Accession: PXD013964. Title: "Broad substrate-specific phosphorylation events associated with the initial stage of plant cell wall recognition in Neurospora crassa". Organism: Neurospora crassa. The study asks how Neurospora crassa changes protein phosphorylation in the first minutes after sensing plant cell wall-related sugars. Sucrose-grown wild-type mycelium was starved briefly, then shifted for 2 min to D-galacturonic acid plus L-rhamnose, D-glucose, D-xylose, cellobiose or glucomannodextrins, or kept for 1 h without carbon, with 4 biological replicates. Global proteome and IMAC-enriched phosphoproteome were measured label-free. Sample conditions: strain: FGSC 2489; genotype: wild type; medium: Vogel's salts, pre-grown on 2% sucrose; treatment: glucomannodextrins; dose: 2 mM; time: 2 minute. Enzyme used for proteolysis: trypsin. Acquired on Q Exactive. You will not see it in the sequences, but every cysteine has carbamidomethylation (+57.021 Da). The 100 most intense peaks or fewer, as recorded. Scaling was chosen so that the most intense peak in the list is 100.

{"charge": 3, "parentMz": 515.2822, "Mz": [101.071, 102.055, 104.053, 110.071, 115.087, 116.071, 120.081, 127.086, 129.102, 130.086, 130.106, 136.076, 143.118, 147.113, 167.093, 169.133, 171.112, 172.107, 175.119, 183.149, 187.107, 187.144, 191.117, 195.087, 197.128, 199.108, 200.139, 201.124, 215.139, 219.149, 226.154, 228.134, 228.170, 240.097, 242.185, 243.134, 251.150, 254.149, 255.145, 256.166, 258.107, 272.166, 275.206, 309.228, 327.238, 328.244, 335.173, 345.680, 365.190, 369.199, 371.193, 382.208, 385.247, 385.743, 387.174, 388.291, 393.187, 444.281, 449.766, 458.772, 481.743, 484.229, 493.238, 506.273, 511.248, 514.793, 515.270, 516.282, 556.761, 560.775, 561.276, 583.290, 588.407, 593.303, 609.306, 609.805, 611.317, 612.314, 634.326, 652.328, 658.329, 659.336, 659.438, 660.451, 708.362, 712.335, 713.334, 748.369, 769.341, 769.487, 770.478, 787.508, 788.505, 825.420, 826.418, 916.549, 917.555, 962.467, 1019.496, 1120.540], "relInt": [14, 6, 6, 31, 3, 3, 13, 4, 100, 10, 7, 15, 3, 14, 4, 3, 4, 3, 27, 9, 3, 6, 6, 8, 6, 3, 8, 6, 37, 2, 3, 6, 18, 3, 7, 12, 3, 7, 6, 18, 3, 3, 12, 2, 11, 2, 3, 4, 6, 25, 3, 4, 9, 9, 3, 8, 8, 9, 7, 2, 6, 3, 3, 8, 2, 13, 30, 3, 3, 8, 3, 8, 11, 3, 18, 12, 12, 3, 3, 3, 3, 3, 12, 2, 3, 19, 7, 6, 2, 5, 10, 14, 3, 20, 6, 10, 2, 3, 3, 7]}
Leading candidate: VKVPTGHLEVDGHR (0.99)
Modifications: none | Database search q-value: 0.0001 | Protein match: Large ribosomal subunit protein mL49 (img2, Q7S518) | Precursor neutral mass: 1542.825 Da | Order taken from the database: V1-K2, G12-H13
Fragment annotation:
m/z 102.06: imm(E)
m/z 110.07: imm(H)
m/z 175.12: y1
m/z 228.17: b2
m/z 309.23: b3-18
m/z 327.24: b3
m/z 328.24: b3 M+1
m/z 369.20: y3
m/z 393.19: int. PTGH
m/z 481.74: y8^2
m/z 484.23: y4
m/z 506.27: int. PTGHL
m/z 560.78: y10^2
m/z 561.28: y10^2 M+1
m/z 583.29: y5
m/z 609.31: y11^2
m/z 609.81: y11^2 M+1
m/z 712.34: y6
m/z 713.33: y6 M+1
m/z 825.42: y7
m/z 826.42: y7 M+1
m/z 962.47: y8
m/z 1019.50: y9
m/z 1120.54: y10